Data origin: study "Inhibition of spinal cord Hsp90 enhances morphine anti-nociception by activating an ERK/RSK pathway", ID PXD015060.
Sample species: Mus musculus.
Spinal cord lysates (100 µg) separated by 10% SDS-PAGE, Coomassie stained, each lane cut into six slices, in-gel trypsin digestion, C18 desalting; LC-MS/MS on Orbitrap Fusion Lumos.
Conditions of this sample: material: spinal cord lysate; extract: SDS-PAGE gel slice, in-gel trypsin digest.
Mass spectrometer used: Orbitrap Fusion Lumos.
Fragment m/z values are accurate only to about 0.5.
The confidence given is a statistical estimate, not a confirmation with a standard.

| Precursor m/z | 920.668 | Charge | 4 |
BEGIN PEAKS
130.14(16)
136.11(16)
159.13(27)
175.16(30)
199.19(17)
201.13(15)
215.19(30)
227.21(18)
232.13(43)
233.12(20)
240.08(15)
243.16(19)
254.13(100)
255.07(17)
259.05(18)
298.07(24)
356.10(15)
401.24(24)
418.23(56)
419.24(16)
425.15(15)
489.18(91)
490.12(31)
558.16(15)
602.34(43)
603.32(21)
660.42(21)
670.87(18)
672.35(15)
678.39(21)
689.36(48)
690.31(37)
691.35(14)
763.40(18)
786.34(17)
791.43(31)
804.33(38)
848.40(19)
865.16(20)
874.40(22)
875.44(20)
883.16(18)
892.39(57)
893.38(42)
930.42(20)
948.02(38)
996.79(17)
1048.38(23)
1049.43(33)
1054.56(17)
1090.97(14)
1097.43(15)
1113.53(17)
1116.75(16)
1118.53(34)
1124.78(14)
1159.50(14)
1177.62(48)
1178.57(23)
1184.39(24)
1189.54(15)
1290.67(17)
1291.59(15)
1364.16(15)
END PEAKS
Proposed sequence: RPHSLSITPEAFDS[+79.9663]DEELGDILEEDDSLAWGR
How sure: high, 98%
Modified residues: phosphorylation on S14 | Theoretical neutral mass: 3678.6363 Da | Explained intensity: 64% | Protein: Protein bassoon (Bsn, O88737) | Organism: Mus musculus | Precursor neutral mass: 3678.643 Da
Fragment annotation:
BEGIN PEAKS
130.14(16) unknown
136.11(16) unknown
159.13(27) immonium W
175.16(30) y1
199.19(17) unknown
201.13(15) unknown
215.19(30) y2-NH3
227.21(18) unknown
232.13(43) y2
233.12(20) unknown
240.08(15) b4²⁺
243.16(19) unknown
254.13(100) b2
255.07(17) unknown
259.05(18) unknown
298.07(24) unknown
356.10(15) unknown
401.24(24) y3-NH3
418.23(56) y3
419.24(16) y3 13C
425.15(15) unknown
489.18(91) y4
490.12(31) y4 13C
558.16(15) unknown
602.34(43) y5
603.32(21) y5 13C
660.42(21) unknown
670.87(18) unknown
672.35(15) y6-NH3
678.39(21) b6
689.36(48) y6
690.31(37) unknown
691.35(14) unknown
763.40(18) a7
786.34(17) y7-H2O
791.43(31) b7
804.33(38) y7
848.40(19) unknown
865.16(20) unknown
874.40(22) b8-H2O
875.44(20) unknown
883.16(18) b16-H3PO4²⁺
892.39(57) b8
893.38(42) b8 13C
930.42(20) unknown
948.02(38) unknown
996.79(17) b17²⁺
1048.38(23) y9
1049.43(33) unknown
1054.56(17) unknown
1090.97(14) unknown
1097.43(15) unknown
1113.53(17) unknown
1116.75(16) unknown
1118.53(34) b10
1124.78(14) unknown
1159.50(14) y10-H2O
1177.62(48) y10
1178.57(23) y10 13C
1184.39(24) unknown
1189.54(15) b11
1290.67(17) y11
1291.59(15) y11 13C
1364.16(15) unknown
END PEAKS